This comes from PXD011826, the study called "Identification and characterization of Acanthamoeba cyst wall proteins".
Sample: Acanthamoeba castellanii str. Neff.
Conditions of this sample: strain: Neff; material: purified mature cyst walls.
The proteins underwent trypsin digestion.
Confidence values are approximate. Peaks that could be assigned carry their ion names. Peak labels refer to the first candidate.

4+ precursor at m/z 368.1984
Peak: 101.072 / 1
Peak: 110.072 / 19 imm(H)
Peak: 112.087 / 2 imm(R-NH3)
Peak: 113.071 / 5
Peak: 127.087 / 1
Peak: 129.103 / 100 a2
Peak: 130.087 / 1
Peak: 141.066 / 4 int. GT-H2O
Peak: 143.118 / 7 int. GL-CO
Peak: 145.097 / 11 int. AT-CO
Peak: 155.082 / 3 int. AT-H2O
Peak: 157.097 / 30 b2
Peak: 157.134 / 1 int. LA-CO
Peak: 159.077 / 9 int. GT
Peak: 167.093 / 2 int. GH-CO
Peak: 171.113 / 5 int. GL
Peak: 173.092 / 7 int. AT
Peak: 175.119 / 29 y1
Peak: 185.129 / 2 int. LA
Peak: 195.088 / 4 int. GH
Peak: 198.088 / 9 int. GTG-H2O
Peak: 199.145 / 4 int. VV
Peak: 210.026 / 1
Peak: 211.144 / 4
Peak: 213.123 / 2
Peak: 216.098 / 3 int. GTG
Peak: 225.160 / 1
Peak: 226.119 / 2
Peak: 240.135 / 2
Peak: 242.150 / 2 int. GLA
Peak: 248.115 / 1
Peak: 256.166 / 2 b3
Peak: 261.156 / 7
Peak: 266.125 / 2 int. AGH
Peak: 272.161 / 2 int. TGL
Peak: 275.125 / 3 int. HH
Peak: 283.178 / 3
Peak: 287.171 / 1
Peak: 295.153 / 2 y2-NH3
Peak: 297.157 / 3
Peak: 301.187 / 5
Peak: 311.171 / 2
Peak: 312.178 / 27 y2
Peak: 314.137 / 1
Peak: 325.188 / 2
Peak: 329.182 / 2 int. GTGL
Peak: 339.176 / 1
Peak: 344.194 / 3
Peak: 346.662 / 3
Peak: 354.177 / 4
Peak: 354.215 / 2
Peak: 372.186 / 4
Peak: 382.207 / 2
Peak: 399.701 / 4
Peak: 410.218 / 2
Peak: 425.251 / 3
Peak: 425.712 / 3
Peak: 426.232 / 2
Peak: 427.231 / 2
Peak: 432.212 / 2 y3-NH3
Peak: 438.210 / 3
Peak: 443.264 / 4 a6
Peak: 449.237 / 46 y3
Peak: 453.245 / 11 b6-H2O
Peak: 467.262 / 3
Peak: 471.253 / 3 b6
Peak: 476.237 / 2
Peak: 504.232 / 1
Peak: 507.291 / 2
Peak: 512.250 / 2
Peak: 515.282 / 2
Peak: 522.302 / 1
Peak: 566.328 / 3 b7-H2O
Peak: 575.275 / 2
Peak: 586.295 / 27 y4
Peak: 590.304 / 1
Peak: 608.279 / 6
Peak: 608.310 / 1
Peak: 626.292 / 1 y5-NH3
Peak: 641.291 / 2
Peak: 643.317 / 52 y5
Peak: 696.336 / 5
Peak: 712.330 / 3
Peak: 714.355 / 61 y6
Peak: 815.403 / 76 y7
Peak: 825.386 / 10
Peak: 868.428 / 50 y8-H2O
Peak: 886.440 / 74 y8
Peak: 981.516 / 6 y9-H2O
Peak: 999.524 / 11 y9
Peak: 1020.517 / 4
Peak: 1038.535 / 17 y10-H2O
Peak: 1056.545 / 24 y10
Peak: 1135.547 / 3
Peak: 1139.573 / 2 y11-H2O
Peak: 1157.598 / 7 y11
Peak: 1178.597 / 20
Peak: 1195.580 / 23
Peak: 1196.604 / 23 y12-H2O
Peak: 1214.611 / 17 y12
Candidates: {"GVVGTGLATAGHHHR": "99%"}
Elemental formula: C62H100N24O18; Monoisotopic mass: 1468.7647 Da; Explained intensity: 82%; Protein's organism: Acanthamoeba castellanii; Order not fixed by the main ion series: G1-V2